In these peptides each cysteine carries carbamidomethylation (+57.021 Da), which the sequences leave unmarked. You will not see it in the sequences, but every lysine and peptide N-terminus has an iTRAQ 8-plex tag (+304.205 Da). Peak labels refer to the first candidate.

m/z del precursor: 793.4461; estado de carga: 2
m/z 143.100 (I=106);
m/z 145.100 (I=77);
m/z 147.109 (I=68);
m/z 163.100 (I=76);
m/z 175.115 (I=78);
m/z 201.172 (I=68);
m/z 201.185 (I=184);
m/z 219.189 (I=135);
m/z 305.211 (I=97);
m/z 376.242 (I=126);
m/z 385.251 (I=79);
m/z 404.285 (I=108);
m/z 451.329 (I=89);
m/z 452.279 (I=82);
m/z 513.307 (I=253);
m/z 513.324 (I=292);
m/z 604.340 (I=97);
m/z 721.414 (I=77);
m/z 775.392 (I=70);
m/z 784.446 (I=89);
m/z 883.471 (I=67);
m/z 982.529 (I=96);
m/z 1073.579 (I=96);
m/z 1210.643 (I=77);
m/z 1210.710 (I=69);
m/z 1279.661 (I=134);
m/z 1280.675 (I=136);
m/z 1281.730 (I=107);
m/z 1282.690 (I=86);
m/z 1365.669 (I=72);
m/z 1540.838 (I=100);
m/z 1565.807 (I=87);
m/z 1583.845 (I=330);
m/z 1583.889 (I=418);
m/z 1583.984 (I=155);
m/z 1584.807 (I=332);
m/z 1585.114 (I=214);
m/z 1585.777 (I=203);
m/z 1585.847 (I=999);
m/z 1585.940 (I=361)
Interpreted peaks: {"305.211": "whole tag", "385.251": "y3+", "513.307": "y5+", "784.446": "precursor-H2O++", "883.471": "y9+", "982.529": "y10+", "1073.579": "b8+", "1210.643": "y12+", "1280.675": "b11-H2O+"}
Possible identities:
- ALDVTGPN[Deamidated]GAPLR, 0.80

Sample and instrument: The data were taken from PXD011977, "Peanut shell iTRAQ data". The material is from Arachis hypogaea. Proteins were subjected to digestion with trypsin. Source instrument: TripleTOF 5600.